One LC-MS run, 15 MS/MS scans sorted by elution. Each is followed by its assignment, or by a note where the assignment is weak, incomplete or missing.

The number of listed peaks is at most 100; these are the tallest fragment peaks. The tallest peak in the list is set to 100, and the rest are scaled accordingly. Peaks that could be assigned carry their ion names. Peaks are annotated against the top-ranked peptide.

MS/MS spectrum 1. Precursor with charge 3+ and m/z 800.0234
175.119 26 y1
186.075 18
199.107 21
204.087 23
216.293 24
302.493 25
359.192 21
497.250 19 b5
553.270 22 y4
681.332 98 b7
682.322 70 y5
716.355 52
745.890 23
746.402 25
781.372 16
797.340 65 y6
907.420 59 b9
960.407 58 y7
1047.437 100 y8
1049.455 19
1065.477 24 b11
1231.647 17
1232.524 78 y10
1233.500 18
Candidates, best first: {"RPGGEPSPEGTTGQSYN[Deamidated]Q[Deamidated]YSQR": "high, 85%", "RPGGEPSPEGTTGQSYN[Deamidated]QYSQ[Deamidated]R": "very low, 10%"}
Same sequence; the site is what is uncertain.
Calculated mass: 2397.0469 Da
Bonds covered: 11 of 21
Precursor neutral mass: 2397.048 Da

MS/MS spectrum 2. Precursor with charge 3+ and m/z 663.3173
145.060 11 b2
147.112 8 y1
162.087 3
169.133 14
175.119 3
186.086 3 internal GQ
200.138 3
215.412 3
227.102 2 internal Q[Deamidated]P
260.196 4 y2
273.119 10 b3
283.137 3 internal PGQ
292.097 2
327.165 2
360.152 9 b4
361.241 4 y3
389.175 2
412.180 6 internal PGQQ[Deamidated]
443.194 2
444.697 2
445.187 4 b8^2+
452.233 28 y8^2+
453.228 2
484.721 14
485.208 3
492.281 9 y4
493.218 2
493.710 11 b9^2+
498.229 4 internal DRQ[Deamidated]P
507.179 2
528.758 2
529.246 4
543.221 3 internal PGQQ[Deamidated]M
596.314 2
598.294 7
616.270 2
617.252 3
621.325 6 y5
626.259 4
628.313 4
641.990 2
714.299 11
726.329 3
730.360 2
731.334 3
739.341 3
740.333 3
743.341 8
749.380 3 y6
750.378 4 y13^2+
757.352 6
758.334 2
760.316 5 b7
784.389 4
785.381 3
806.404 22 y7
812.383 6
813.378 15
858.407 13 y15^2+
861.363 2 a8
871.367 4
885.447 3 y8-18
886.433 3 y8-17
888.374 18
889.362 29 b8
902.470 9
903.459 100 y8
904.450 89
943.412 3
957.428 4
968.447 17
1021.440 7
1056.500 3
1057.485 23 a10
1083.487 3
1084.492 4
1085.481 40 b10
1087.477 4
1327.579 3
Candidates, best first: {"SGQSEDRQ[Deamidated]PVPGQQ[Deamidated]MTLK": "high, 95%"}
Calculated mass: 1986.9317 Da
Bonds covered: 15 of 17
Precursor neutral mass: 1986.930 Da

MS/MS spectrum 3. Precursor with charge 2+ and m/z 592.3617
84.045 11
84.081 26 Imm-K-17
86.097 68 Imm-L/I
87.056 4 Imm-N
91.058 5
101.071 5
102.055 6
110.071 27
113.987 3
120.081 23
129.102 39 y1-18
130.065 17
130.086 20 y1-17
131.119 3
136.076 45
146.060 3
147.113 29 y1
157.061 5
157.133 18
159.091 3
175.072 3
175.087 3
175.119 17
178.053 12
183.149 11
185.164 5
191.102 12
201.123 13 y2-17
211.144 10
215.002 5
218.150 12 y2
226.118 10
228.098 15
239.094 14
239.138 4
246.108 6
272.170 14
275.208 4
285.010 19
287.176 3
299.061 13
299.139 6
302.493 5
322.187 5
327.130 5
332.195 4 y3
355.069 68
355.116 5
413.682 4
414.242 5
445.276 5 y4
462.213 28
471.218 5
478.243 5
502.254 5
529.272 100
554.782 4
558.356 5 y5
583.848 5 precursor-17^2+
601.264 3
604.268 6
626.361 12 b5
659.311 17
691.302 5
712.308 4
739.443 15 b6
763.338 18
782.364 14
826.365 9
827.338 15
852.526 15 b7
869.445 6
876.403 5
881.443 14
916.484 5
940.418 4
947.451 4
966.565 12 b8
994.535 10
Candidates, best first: {"IQ[Deamidated]RLNILNAK": "moderate, 70%", "IQRLN[Deamidated]ILNAK": "very low, 30%"}
Same sequence; the site is what is uncertain.
Precursor neutral mass: 1182.709 Da

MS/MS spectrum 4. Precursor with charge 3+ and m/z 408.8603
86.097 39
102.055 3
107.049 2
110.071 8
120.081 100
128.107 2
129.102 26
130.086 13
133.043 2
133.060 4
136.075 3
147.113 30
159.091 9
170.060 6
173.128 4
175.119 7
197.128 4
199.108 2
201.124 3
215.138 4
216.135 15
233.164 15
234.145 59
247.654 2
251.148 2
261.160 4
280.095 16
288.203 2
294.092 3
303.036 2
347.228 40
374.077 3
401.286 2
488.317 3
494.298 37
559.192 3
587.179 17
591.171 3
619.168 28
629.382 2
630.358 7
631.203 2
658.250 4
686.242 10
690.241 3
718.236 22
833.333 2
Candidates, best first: no confident match
Precursor neutral mass: 1223.559 Da

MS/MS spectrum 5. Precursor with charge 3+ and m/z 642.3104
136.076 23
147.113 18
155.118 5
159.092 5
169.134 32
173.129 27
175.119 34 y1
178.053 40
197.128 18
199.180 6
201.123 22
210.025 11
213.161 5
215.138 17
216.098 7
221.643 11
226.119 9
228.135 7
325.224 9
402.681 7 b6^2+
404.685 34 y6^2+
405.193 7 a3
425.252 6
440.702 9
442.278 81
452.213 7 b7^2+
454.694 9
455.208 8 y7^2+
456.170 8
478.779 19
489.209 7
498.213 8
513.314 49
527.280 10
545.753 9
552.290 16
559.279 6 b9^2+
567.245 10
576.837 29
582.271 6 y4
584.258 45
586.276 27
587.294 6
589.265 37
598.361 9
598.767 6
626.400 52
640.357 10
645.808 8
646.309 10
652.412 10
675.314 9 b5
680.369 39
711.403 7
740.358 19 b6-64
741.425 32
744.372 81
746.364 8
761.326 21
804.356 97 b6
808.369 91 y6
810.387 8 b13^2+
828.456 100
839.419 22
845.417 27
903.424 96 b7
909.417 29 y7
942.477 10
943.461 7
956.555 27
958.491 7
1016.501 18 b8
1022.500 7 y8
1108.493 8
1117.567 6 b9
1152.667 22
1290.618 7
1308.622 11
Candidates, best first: {"M[Oxidation]REIEEVLTPEM[Dioxidation]LMR": "low, 55%", "M[Oxidation]REIEEVLTPEMLM[Dioxidation]R": "very low, 35%"}
Same sequence; the site is what is uncertain.
Precursor neutral mass: 1923.909 Da

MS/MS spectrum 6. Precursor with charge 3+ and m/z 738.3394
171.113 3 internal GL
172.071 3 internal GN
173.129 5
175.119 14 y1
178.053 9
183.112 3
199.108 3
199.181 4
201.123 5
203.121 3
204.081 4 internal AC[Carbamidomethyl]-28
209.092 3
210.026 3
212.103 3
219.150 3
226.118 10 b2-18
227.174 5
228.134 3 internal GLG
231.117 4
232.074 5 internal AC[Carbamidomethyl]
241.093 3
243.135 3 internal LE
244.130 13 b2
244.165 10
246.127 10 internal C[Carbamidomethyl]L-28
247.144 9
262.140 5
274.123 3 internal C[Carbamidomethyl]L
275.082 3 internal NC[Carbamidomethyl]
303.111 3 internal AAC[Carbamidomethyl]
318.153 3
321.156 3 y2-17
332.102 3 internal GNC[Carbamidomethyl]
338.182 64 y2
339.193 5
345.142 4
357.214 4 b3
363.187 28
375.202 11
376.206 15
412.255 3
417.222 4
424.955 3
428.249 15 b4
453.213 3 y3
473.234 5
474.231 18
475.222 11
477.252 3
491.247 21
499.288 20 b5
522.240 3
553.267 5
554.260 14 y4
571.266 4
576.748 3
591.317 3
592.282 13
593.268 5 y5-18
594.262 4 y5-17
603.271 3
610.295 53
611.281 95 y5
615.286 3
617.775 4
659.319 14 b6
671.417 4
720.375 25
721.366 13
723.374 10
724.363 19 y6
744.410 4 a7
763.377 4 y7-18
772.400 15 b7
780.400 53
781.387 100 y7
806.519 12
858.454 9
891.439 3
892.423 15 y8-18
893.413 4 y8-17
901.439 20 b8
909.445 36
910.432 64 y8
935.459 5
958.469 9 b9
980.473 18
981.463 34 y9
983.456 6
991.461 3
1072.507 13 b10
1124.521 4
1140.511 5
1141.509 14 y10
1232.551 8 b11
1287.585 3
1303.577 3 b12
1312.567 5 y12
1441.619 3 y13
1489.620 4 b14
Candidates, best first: {"DKLAAC[Carbamidomethyl]LEGNC[Carbamidomethyl]AEGLGTN[Deamidated]YR": "very high, 99%"}
Calculated mass: 2211.9889 Da
Bonds covered: 18 of 19
Precursor neutral mass: 2211.996 Da

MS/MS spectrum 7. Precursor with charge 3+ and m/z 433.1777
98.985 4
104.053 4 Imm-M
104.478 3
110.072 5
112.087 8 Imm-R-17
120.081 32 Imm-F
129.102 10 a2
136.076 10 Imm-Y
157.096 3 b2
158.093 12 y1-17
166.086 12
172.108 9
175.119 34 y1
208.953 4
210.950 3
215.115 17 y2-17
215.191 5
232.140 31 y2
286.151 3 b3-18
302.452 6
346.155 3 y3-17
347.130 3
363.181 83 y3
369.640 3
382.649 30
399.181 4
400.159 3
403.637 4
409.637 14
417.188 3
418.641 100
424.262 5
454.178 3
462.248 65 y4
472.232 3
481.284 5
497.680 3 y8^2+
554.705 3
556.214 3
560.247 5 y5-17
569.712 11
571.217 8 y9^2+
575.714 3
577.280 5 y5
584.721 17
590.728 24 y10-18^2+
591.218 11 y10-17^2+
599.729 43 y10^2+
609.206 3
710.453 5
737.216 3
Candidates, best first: {"VGFYESDVMGR plus a calcium ion in place of two protons (+37.947 Da), site not determined": "high, 90%"}
Precursor neutral mass: 1296.511 Da

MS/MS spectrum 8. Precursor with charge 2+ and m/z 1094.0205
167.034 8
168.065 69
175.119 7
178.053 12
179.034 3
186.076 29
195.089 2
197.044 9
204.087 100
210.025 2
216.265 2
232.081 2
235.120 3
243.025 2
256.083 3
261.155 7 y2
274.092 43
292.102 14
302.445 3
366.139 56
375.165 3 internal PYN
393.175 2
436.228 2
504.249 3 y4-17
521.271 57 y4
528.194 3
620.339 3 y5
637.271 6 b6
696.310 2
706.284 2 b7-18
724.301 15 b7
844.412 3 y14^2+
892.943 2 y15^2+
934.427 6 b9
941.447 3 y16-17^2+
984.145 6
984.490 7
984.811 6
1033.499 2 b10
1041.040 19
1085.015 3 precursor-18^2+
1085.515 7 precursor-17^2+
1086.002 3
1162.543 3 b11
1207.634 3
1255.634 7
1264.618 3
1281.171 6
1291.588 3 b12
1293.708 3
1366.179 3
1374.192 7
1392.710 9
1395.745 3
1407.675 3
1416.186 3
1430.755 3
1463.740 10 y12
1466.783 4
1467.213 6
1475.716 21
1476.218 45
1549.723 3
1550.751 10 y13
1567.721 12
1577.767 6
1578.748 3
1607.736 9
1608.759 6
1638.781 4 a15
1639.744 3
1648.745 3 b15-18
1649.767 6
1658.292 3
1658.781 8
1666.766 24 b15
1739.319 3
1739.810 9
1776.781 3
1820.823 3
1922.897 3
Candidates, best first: {"SSNNPHSPIVEEFQ[Deamidated]VPYNK": "very high, 98%"}
Calculated mass: 2186.0280 Da
Bonds covered: 11 of 18
Precursor neutral mass: 2186.026 Da

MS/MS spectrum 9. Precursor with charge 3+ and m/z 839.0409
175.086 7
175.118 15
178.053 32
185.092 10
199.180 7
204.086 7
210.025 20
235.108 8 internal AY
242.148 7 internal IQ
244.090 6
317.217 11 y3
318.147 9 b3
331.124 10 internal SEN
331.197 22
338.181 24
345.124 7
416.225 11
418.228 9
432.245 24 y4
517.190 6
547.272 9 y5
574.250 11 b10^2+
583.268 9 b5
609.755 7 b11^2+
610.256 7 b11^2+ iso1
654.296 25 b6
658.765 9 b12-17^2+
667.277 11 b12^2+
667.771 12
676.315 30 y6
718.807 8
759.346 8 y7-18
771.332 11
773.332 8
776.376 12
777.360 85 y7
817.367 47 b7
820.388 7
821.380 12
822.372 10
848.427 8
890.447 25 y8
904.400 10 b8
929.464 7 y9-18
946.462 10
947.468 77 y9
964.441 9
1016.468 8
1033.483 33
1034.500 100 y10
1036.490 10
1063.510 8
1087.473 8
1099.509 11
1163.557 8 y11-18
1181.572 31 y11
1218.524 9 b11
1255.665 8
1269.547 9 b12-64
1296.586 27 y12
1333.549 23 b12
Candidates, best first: {"M[Oxidation]GIQHAYSENADFSGLTEDN[Deamidated]GLK with an M+1 precursor": "high, 90%"}
Calculated mass: 2513.1016 Da
Bonds covered: 16 of 22
Precursor neutral mass: 2514.101 Da (M+1 peak)

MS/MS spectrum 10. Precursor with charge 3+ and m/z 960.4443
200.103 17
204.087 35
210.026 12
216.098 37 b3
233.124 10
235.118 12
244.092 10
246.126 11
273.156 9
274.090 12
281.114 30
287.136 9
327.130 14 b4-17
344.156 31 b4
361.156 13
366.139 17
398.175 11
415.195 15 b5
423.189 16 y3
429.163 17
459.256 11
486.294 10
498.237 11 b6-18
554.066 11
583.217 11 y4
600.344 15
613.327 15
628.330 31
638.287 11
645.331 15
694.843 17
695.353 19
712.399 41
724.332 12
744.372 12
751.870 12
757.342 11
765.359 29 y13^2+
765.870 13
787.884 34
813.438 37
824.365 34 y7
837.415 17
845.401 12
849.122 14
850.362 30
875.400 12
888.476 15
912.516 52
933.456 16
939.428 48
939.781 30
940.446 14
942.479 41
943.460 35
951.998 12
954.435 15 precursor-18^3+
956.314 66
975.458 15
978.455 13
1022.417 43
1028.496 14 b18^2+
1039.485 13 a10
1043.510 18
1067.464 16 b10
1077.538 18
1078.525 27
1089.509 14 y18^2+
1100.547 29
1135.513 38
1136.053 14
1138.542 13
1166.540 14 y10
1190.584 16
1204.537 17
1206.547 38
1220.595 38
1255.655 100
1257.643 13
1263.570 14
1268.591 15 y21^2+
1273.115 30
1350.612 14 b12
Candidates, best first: {"SGAQATWTELPWPHEKVDGALC[Carbamidomethyl]M[Oxidation]EK plus a sodium ion in place of a proton (+21.982 Da), site not determined": "low, 40%"}
Precursor neutral mass: 2878.311 Da

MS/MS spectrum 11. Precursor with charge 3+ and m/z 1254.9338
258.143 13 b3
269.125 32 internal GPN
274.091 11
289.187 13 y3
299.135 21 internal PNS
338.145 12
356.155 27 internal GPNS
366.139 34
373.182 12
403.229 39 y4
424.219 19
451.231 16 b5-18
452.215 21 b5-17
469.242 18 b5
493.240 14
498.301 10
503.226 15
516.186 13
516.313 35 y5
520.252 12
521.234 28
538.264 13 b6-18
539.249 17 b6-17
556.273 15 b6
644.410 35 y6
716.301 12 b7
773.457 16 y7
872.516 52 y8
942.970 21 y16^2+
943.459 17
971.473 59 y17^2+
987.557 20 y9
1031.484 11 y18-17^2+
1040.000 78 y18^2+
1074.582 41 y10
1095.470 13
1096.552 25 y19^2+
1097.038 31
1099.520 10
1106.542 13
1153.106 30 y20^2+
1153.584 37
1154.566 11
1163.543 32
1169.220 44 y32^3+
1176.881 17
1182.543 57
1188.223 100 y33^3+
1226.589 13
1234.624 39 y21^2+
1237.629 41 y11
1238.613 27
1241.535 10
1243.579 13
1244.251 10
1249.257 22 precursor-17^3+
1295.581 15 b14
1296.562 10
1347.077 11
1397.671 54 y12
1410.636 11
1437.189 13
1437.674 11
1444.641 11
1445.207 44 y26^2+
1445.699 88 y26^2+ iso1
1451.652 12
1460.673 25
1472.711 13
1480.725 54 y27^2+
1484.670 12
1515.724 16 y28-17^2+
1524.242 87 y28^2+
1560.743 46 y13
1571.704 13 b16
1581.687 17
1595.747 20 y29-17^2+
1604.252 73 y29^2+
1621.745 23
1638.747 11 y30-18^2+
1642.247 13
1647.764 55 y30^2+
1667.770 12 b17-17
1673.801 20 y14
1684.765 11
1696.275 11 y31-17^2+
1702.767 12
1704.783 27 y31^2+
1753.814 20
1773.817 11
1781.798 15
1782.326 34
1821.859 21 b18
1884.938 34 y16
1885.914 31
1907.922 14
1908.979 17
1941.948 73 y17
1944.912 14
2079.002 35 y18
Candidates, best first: {"SLGPNSC[Carbamidomethyl]SAN[Ammonia-loss]GPGLYLIHGPNLYC[Carbamidomethyl]YSDVEKLNAAK": "moderate, 70%"}
Precursor neutral mass: 3761.780 Da

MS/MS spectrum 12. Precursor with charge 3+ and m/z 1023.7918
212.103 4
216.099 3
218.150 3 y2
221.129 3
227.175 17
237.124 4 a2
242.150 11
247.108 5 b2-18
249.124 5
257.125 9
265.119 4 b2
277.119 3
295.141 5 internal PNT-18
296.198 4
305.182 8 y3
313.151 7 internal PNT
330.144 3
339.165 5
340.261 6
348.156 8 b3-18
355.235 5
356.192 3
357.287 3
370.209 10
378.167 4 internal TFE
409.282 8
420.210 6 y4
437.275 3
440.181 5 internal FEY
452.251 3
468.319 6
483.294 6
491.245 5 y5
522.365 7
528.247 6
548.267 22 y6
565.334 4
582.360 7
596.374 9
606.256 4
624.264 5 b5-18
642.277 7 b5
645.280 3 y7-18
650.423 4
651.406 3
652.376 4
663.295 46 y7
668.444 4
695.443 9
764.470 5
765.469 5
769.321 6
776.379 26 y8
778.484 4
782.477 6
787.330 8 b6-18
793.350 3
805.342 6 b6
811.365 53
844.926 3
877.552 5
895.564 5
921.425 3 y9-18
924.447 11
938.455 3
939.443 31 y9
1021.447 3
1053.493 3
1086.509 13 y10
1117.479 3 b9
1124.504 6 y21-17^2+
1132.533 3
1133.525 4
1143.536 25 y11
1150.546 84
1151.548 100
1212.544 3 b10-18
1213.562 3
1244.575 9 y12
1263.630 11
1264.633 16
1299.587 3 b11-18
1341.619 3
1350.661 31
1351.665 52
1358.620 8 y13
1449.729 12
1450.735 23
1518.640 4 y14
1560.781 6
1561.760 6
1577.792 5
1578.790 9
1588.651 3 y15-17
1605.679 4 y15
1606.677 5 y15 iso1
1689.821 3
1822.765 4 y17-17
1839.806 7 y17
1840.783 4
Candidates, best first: {"YTTFEYPNTISFSC[Carbamidomethyl]NTGFYLN[Deamidated]GADSAK": "very high, 99%"}
Calculated mass: 3068.3386 Da
Bonds covered: 19 of 26
Precursor neutral mass: 3068.354 Da

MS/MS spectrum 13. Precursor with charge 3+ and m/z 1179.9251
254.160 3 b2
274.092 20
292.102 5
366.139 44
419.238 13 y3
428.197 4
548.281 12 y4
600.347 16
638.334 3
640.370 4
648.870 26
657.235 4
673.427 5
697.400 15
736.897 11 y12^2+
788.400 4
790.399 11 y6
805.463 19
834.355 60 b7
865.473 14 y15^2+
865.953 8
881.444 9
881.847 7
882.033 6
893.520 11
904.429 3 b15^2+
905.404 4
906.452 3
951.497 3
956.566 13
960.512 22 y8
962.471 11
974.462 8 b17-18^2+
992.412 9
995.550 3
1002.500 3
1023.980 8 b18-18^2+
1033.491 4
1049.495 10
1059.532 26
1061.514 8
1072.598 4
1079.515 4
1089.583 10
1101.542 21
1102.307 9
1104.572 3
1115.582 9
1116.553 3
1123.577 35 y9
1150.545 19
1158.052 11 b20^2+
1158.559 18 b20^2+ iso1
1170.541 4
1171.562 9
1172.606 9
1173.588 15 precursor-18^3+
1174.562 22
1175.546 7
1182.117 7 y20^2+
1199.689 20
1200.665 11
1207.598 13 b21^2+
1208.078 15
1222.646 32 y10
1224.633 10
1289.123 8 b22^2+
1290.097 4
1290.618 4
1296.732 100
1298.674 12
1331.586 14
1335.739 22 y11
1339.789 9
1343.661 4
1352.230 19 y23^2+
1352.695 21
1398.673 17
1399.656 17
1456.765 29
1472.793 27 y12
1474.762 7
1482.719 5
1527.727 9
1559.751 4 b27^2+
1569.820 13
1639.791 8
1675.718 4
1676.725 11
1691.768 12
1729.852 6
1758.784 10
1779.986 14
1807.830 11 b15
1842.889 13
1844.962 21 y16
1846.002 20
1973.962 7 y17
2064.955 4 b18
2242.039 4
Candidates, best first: {"RPFGTC[Carbamidomethyl]DPKDYLIEDGTVHLVYGILEEPFR with an M+1 precursor": "high, 90%"}
Calculated mass: 3535.7446 Da
Bonds covered: 14 of 29
Precursor neutral mass: 3536.753 Da (M+1 peak)

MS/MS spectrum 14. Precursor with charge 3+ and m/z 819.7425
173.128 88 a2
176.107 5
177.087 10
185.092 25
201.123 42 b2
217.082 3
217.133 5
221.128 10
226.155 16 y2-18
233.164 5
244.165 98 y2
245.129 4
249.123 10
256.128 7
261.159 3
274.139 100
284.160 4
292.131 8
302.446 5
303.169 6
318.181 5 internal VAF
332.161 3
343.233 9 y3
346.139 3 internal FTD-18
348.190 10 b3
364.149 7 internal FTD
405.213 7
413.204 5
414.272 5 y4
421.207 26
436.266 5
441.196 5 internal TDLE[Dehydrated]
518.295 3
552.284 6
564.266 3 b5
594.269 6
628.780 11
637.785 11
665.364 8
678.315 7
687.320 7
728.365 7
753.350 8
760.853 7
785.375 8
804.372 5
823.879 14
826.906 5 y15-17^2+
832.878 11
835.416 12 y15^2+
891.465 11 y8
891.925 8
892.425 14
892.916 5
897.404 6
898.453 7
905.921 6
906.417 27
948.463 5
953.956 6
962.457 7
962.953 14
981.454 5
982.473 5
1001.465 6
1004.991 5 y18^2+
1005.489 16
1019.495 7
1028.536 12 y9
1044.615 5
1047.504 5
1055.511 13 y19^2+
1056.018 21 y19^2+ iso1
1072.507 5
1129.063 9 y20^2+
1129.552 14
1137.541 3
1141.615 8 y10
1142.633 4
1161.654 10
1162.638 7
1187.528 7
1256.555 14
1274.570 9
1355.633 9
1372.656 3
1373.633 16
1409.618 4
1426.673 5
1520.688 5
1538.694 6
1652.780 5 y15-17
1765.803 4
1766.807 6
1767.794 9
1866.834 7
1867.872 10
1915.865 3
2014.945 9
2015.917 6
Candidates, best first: {"SLFTDLE[Dehydrated]AENDVLHC[Carbamidomethyl]VAFAVPK": "low, 60%", "SLFTDLEAEND[Dehydrated]VLHC[Carbamidomethyl]VAFAVPK": "very low, 10%", "SLFTD[Dehydrated]LEAENDVLHC[Carbamidomethyl]VAFAVPK": "very low, 10%", "SLFTDLEAE[Dehydrated]NDVLHC[Carbamidomethyl]VAFAVPK": "very low, 5%"}
Same sequence; the site is what is uncertain.
Precursor neutral mass: 2456.206 Da

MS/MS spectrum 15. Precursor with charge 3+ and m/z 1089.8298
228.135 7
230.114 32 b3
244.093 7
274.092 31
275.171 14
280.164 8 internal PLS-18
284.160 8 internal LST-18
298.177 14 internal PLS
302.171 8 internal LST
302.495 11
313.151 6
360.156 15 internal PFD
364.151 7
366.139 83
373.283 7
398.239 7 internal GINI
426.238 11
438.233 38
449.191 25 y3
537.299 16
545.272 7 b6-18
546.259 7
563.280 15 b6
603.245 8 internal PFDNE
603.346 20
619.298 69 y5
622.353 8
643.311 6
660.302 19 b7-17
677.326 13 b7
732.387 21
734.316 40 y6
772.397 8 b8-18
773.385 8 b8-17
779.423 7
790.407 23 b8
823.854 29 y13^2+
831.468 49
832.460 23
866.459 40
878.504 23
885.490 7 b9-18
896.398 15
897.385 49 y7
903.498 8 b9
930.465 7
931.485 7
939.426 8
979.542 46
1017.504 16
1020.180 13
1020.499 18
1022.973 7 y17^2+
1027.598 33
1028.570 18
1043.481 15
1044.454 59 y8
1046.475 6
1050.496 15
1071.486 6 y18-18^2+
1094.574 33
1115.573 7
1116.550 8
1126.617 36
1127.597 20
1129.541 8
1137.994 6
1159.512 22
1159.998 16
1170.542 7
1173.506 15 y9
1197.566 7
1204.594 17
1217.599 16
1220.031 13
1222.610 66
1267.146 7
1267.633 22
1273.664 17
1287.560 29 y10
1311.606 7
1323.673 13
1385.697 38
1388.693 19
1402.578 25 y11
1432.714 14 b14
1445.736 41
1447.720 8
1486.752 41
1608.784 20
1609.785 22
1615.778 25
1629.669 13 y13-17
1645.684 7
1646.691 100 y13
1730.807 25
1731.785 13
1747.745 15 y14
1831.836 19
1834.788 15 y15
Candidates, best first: {"TAGYGINILGM[Oxidation]DPLSTPFDNEFYN[Deamidated]GLC[Carbamidomethyl]NR with an M+1 precursor": "high, 90%"}
Calculated mass: 3265.4696 Da
Bonds covered: 17 of 28
Precursor neutral mass: 3266.468 Da (M+1 peak)

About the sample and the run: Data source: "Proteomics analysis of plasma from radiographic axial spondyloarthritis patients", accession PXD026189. The sample was sourced from Homo sapiens. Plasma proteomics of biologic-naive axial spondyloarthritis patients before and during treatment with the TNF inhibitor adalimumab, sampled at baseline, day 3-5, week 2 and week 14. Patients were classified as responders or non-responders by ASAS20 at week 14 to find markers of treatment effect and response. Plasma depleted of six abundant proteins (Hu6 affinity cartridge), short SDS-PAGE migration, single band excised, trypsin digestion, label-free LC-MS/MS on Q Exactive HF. Sample details: material: depleted plasma; treatment: adalimumab; clinical group: axial spondyloarthritis, non-responder. Digested with trypsin. MS/MS acquired on Q Exactive HF.